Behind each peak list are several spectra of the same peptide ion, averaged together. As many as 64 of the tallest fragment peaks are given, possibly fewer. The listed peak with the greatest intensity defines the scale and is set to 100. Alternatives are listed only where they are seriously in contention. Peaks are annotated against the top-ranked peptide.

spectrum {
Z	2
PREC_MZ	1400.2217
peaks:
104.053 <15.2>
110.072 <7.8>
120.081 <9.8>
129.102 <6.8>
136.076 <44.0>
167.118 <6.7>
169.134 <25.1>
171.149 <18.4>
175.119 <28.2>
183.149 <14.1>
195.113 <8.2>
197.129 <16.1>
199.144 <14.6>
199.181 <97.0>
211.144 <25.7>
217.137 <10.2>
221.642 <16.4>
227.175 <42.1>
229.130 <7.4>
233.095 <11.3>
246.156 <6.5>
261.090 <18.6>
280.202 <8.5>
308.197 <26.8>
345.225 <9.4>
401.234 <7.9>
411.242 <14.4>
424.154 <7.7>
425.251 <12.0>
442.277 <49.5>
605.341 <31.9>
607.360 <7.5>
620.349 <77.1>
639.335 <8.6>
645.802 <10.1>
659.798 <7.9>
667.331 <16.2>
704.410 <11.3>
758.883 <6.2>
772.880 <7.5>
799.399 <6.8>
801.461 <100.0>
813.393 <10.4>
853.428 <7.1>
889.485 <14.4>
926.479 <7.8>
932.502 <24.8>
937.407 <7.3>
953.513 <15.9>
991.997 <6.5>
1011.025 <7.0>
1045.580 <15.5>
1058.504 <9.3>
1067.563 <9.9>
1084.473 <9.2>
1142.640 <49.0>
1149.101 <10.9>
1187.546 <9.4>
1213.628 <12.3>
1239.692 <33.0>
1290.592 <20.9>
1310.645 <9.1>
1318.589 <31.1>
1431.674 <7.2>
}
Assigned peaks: y1 +R 175.119 | y2 +A 246.156 | y3 +V 345.225 | y4 +P 442.277 | y5 +Y 605.341 | y6 +V 704.410 | y7 +P 801.461 | y8 +M 932.502 | y9 +L 1045.580 | y10 +P 1142.640 | y11 +P 1239.692 | y11++ 620.349 | y16++ 953.513 | y17++ +D 1011.025 | y18++ +L 1067.563 | y19++ +Y 1149.101 | y20++ +E 1213.628 | b2 +II 227.175 | y2-NH3 229.130 | y4-NH3 425.251 | a2 199.181 | int(PP-CO) 167.118 | int(PV-CO) 169.134 | int(PL-CO) 183.149 | int(PP) 195.113 | int(PV) 197.129 | int(PL) 211.144 | int(PPL) 308.197 | int(RFP) 401.234 | Imm-M 104.053 | Imm-H 110.072 | Imm-F 120.081 | Imm-Y 136.076
Best hit: IIM[Oxidation]EYLDERFPHPPLMPVYPVAR
Confidence: confident, 99%
Calculated monoisotopic mass: 2798.4288 Da | Matched intensity: 71% | Bond coverage: 17 of 22 | Protein: Stringent starvation protein A (sspA, P0ACA3) | Position in protein: 74-96 | Taxon: Escherichia coli

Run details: The sample derives from Escherichia coli. Note that fragmentation was by HCD.